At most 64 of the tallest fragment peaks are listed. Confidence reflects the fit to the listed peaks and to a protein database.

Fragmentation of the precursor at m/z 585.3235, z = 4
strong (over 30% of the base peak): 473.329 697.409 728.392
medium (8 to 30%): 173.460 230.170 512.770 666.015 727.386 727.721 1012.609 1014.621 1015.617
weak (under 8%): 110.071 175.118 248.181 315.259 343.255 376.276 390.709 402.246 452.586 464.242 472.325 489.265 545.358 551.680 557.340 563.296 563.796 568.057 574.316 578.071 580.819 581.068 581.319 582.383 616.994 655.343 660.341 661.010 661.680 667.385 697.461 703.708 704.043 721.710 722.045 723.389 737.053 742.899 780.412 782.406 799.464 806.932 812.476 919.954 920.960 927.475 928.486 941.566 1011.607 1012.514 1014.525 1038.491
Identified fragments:
y1	376.28
y5^2	557.34
y7^2	667.39
y8^2	742.90
y9^2	806.93
y13^3	666.02
b1	343.26
b12^3	616.99
a1	315.26
prec-H2O^4	580.82
prec-NH3^4	581.07
H immonium	110.07
tag ion	230.17
prec-NH3^4+i	581.32
Match: [+229.1629]-IPSQAQEYGHK[+229.1629]ENK[+229.1629] + a sodium ion in place of a proton (+21.982 Da) (site open) (0.40); something else (0.60)
Measured neutral mass: 2337.265 Da

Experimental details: This sample is of Homo sapiens origin. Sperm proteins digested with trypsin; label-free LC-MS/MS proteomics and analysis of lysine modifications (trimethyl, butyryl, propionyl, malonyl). Sample conditions: material: sperm from semen; clinical group: normal. Cleaved with trypsin. Instrument used: Orbitrap Fusion. Fragmentation used: HCD.